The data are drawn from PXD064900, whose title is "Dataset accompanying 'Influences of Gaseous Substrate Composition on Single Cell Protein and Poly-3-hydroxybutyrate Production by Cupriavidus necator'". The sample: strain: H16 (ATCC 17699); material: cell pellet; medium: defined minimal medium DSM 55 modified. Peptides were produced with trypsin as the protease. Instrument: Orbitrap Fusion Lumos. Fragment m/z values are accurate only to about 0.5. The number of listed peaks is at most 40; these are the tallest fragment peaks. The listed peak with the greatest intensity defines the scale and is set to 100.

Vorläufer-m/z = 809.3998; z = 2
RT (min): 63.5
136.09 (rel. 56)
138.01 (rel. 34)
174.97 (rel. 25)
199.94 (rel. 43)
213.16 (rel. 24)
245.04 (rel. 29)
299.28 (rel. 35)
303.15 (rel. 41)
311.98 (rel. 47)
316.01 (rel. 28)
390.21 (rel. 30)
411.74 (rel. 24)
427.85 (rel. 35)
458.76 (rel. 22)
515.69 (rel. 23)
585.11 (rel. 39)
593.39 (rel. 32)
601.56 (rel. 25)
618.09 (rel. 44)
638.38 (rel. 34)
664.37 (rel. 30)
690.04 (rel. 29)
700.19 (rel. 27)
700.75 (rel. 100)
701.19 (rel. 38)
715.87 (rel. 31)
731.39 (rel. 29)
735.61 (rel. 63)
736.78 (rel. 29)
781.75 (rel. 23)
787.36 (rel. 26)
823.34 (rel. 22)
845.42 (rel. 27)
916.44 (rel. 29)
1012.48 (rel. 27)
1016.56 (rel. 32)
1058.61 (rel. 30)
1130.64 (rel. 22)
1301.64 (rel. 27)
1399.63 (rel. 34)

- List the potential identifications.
  AM(+15.99)PDGDVALSLNDKR
Reliability: almost certain

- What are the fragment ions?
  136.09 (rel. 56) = ?
138.01 (rel. 34) = ?
174.97 (rel. 25) = y1
199.94 (rel. 43) = ?
213.16 (rel. 24) = ?
245.04 (rel. 29) = ?
299.28 (rel. 35) = ?
303.15 (rel. 41) = y2
311.98 (rel. 47) = ?
316.01 (rel. 28) = b3
390.21 (rel. 30) = ?
411.74 (rel. 24) = ?
427.85 (rel. 35) = ?
458.76 (rel. 22) = y8²⁺
515.69 (rel. 23) = ?
585.11 (rel. 39) = b6-H2O
593.39 (rel. 32) = ?
601.56 (rel. 25) = ?
618.09 (rel. 44) = ?
638.38 (rel. 34) = ?
664.37 (rel. 30) = ?
690.04 (rel. 29) = ?
700.19 (rel. 27) = ?
700.75 (rel. 100) = y13²⁺
701.19 (rel. 38) = ?
715.87 (rel. 31) = ?
731.39 (rel. 29) = ?
735.61 (rel. 63) = ?
736.78 (rel. 29) = ?
781.75 (rel. 23) = ?
787.36 (rel. 26) = ?
823.34 (rel. 22) = ?
845.42 (rel. 27) = y7
916.44 (rel. 29) = y8
1012.48 (rel. 27) = ?
1016.56 (rel. 32) = ?
1058.61 (rel. 30) = ?
1130.64 (rel. 22) = y10
1301.64 (rel. 27) = ?
1399.63 (rel. 34) = y13

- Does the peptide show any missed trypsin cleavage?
  After K14; 1 in total.

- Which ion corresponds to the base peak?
  The peak at m/z 700.75 is the ion y13²⁺, which here means the last 13 residues (PDGDVALSLNDKR), charge 2+.

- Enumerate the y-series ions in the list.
  y1, y2, y7, y8, y10 and y13.

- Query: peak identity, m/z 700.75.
  The m/z 700.75 peak is y13²⁺, meaning the last 13 residues (PDGDVALSLNDKR), charge 2+.